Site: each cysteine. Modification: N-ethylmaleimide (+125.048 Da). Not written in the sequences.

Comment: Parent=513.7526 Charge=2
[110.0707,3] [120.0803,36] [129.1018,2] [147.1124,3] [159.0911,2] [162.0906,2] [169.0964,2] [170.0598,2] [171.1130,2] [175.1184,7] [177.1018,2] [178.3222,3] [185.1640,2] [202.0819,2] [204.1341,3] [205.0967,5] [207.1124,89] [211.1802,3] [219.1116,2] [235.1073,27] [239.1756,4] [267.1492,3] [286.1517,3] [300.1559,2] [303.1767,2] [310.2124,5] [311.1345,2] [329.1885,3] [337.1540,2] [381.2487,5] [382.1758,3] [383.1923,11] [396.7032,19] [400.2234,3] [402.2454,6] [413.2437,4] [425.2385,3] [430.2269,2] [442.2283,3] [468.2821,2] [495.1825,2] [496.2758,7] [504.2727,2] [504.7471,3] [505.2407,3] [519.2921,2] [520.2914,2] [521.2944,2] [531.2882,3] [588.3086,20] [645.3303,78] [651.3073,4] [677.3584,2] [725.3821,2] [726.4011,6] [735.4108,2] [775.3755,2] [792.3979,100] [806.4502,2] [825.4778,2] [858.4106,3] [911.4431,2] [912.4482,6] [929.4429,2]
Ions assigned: 175.12 is y1 | 303.18 is y2 | 402.25 is y3 | 531.29 is y4 | 588.31 is y5 | 645.33 is y6 | 792.40 is y7 | 396.70 is y7 2+ | 235.11 is b2 | 382.18 is b3 | 286.15 is y2-NH3 | 775.38 is y7-NH3 | 207.11 is a2 | 504.75 is precursor-H2O 2+ | 505.24 is precursor-NH3 2+ | 177.10 is internal-FG-CO | 205.10 is internal-FG | 120.08 is immonium F
Rank 1: SFFGGEVQR
Certainty: confident
Elemental formula: C46H67N13O14; Theoretical neutral mass: 1025.4930 Da; Precursor mass error: -2.3 ppm; Share of listed intensity explained: 75%; Bonds covered: 7 of 8; Protein: 1-phosphatidylinositol 4-kinase (FGENESH: predicted gene_7.54, A0A0K3CFU3); Location: 993-1001; Species: Rhodotorula toruloides; Neutral mass: 1025.491 Da; Stretches of unproven order: S1-F2

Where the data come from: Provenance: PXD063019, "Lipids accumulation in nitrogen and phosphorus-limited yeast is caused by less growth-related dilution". Species listed for the study: Yarrowia lipolytica and Rhodotorula toruloides. Proteolysis was carried out with trypsin. Fragmentation method: HCD.